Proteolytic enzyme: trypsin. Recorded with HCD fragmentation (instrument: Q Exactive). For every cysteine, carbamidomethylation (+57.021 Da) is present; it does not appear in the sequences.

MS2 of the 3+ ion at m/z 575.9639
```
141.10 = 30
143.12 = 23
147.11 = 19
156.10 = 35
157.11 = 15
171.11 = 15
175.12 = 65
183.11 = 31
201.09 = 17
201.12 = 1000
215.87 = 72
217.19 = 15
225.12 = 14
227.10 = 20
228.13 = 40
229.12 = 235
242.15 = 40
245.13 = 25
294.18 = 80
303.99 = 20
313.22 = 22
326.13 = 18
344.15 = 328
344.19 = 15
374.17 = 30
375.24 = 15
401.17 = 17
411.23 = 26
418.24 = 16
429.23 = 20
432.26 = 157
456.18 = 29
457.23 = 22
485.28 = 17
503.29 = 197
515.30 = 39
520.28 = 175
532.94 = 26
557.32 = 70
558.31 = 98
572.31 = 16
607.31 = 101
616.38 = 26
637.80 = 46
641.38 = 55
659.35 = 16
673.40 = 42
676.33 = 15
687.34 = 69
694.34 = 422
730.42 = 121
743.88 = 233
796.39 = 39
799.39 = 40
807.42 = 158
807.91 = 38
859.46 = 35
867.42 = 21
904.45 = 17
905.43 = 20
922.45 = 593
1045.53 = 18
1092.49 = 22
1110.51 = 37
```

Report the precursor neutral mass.
Evaluating 3 × (m/z − 1.00728) gives 1724.870 Da.

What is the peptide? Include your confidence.
VAGLGPDADAEGGLAGTVR
Estimated probability: 0.99

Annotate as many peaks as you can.
y_5 503.29
y_4 432.26
y_8 730.42
y_1 175.12
y_7 673.40
b_3 228.13
b_9 796.39
b_13 1110.51
y_9 859.46
y_6 616.38
a_2 143.12
b_13-H2O 1092.49
b_10 867.42
y_11 1045.53
y_5-H2O 485.28
b_2 171.11
y_3 375.24
y_1-H2O 157.11
Probable second peptide in the scan: DIDISSPEFK, charge 2, m/z 575.79; its peaks: y_1 147.11, b_2 229.12, y_2 294.18, b_3 344.15, b_4 457.23, y_4 520.28, y_5 607.31, y_6 694.34, y_7 807.42, y_8 922.45